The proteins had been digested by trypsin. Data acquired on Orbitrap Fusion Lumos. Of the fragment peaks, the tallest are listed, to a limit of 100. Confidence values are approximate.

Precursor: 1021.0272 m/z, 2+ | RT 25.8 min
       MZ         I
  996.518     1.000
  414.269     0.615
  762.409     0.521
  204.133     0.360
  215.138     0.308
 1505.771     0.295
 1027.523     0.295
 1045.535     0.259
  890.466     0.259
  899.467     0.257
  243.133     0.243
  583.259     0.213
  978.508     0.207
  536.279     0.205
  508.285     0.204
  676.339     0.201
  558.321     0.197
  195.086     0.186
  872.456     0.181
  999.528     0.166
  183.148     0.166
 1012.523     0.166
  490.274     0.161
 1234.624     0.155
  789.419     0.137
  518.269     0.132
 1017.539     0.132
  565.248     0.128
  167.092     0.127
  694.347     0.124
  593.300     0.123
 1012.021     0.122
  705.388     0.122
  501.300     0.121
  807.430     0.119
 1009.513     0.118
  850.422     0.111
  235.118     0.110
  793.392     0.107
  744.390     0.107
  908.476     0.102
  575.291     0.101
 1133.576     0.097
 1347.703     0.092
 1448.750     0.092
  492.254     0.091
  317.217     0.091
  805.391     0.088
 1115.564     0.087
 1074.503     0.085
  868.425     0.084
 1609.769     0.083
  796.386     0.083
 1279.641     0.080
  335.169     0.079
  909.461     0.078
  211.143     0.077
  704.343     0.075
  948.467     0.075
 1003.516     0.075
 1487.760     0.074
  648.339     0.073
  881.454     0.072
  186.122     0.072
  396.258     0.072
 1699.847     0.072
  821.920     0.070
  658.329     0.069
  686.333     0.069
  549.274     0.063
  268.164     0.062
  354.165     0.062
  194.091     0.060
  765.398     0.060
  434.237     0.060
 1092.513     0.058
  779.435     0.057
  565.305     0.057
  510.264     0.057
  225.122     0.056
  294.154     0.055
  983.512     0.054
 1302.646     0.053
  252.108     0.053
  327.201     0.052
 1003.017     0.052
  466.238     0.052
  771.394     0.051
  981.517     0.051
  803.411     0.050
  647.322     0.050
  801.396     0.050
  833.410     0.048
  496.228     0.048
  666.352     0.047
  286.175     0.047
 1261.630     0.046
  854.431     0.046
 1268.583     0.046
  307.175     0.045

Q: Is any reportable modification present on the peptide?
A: Nope.

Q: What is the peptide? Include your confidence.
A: ELVGHGTLTHPHGFGSPIGK
Match probability: 99%

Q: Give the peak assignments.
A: int. GH-CO at 167.092, int. PI-CO at 183.148, y2-H2O at 186.122, int. GH at 195.086, y2 at 204.133, int. PI at 211.143, a2 at 215.138, b2-H2O at 225.122, int. HP at 235.118, b2 at 243.133, int. GHG at 252.108, int. PIG at 268.164, int. VGH at 294.154, y3 at 317.217, y4-H2O at 396.258, y4 at 414.269, int. PHGFG at 496.228, y5 at 501.300, a5 at 508.285, b5-H2O at 518.269, b5 at 536.279, y6 at 558.321, a6 at 565.305, b6-H2O at 575.291, int. PHGFGS at 583.259, b6 at 593.300, a7 at 666.352, b7-H2O at 676.339, b7 at 694.347, y7 at 705.388, y8 at 762.409, a8 at 779.435, b8-H2O at 789.419, b16-H2O^2 at 805.391, b8 at 807.430, y16^2 at 821.920, y9-H2O at 881.454, b9-H2O at 890.466, y9 at 899.467, b9 at 908.476, y10-H2O at 978.508, y10 at 996.518, parent-H2O^2 at 1012.021, parent-NH3^2 at 1012.523, a10 at 1017.539, b10-H2O at 1027.523, b10 at 1045.535, y11-H2O at 1115.564, y11 at 1133.576, y12 at 1234.624, b12-H2O at 1261.630, b12 at 1279.641, y13 at 1347.703, y14 at 1448.750, y15-H2O at 1487.760, y15 at 1505.771, b16-H2O at 1609.769, y17 at 1699.847

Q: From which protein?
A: Aromatic amino acid hydroxylase (Fjoh_1902, A5FIM7), residues 357 to 376.

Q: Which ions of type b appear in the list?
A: b2, b5, b6, b7, b8, b9, b10 and b12.

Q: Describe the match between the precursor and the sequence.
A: The calculated value is m/z 1021.0343, and the resulting error is -7.0 ppm.